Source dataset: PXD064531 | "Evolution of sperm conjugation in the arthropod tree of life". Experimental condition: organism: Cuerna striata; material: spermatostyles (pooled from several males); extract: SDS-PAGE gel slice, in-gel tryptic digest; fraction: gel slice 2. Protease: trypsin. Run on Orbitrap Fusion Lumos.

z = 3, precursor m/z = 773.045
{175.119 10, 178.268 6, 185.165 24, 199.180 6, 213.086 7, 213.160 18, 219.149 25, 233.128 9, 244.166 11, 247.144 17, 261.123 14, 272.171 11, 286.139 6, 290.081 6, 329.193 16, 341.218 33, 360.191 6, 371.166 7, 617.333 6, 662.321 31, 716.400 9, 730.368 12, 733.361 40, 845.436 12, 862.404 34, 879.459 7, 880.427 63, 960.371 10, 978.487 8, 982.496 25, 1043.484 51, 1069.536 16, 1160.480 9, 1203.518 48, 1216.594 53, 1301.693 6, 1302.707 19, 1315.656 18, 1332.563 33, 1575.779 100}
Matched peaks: y1 +R = 175.119, y5 = 617.333, y6 +V = 716.400, y7 +E = 845.436, y8 +H = 982.496, y9 +S = 1069.536, y10 +F = 1216.594, y11 +V = 1315.656, y13 +PY = 1575.779, int. PYV = 360.191
Top hit: DGVGDGQIPYVFSHEVQQVSR
Confidence: 0.90
Modifications: none
Measured neutral mass: 2316.113 Da
Order not shown by the fragments: D1-I8, P9-Y10, Q17-S20